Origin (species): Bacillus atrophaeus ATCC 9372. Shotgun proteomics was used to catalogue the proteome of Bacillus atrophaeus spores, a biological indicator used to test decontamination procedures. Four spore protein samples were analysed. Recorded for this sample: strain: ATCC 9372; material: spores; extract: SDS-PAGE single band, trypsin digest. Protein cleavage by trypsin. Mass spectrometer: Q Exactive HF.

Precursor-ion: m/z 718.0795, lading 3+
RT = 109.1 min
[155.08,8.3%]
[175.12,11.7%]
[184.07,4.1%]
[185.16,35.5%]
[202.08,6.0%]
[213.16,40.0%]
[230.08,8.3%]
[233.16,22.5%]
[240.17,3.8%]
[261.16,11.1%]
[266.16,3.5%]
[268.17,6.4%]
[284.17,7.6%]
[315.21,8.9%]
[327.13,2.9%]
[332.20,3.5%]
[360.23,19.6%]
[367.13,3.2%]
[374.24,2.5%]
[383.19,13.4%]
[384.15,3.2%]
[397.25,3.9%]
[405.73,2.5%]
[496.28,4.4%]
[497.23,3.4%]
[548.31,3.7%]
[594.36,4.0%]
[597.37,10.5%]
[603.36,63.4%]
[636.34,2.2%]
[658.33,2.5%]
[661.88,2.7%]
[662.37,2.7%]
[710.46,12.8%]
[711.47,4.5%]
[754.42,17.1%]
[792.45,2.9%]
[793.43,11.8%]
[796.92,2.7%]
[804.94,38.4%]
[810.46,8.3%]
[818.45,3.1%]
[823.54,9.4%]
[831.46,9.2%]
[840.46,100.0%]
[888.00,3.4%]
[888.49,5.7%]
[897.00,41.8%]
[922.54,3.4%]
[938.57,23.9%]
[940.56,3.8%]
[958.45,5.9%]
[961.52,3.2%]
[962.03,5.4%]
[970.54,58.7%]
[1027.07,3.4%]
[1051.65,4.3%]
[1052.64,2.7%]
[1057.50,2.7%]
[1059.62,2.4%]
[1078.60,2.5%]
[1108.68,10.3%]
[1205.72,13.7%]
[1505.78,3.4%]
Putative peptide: VLFIATANNLATIPGPLRDR
Confidence: 0.99
Modified residues: none | Chemical formula: C97H162N28O27 | Calculated monoisotopic mass: 2151.2164 Da | Share of listed intensity explained: 65% | Bonds covered: 10 of 19 | Species: Bacillus atrophaeus | Observed mass: 2151.217 Da
Peak labels:
- y1+, 175.12
- y7+, 810.46
- y7++, 405.73
- y10++, 548.31
- y12++, 661.88
- y14++, 754.42
- y15++, 804.94
- y16++, 840.46
- y17++, 897.00
- y18++, 970.54
- y19++, 1027.07
- b2+, 213.16
- b3+, 360.23
- y7-H2O+, 792.45
- y7-NH3+, 793.43
- y10-NH3+, 1078.60
- y16-H2O++, 831.46
- y17-H2O++, 888.00
- y17-NH3++, 888.49
- y18-H2O++, 961.52
- y18-NH3++, 962.03
- a2+, 185.16
- int. PG, 155.08
- int. LF-CO, 233.16
- int. LF, 261.16
- int. IPG, 268.17
- int. FIA, 332.20
- int. LFI, 374.24
- int. PGPLRD, 636.34
- y12++ 13C, 662.37